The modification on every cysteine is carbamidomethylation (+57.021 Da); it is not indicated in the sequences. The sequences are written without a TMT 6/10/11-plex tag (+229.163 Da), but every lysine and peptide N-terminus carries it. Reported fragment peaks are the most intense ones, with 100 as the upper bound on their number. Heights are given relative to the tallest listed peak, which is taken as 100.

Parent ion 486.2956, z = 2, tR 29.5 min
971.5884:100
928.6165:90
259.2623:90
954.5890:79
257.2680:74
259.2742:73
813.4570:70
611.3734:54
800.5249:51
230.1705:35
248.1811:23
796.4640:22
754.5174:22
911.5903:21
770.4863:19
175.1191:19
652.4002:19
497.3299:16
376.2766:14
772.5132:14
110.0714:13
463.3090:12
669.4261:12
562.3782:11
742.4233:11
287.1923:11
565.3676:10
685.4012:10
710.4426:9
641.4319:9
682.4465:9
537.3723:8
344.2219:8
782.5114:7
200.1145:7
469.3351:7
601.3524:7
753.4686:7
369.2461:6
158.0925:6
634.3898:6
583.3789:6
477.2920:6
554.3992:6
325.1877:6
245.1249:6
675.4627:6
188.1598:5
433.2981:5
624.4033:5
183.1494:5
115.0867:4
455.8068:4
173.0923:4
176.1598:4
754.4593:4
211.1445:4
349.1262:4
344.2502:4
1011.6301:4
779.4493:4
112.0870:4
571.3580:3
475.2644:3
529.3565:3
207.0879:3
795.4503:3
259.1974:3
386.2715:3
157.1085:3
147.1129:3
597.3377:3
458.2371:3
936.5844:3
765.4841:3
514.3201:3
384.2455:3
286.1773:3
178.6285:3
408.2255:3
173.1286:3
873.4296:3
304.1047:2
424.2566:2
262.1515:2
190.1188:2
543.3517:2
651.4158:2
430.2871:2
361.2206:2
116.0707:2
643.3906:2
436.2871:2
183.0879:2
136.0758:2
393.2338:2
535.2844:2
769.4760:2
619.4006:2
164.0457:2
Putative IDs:
  GPLNVSR [90%]
Mods: only the fixed ones | Formula: C39[13C]4H75N12[15N]O12 | Explained intensity: 25% | Bonds covered: 6 of 6 | Taxon: Bacillus subtilis
Identified fragments: 112.09 (immonium R-NH3) | 157.11 (y1-H2O) | 158.09 (y1-NH3) | 175.12 (y1) | 230.17 (tag ion) | 245.12 (y2-NH3) | 259.20 (a1) | 262.15 (y2) | 287.19 (b1) | 361.22 (y3) | 384.25 (b2) | 458.24 (y4-NH3) | 469.34 (a3) | 475.26 (y4) | 477.29 (parent-H2O++) | 497.33 (b3) | 583.38 (a4) | 611.37 (b4) | 682.45 (a5) | 685.40 (y6) | 710.44 (b5) | 971.59 (parent)

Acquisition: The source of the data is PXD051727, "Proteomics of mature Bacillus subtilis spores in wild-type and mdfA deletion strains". The origin of the sample is Bacillus subtilis PY79. Experimental condition: strain: PY79; material: mature spores; extract: high pH reversed-phase peptide fraction; fraction: 5. Protease: trypsin. Spectra from Orbitrap Fusion.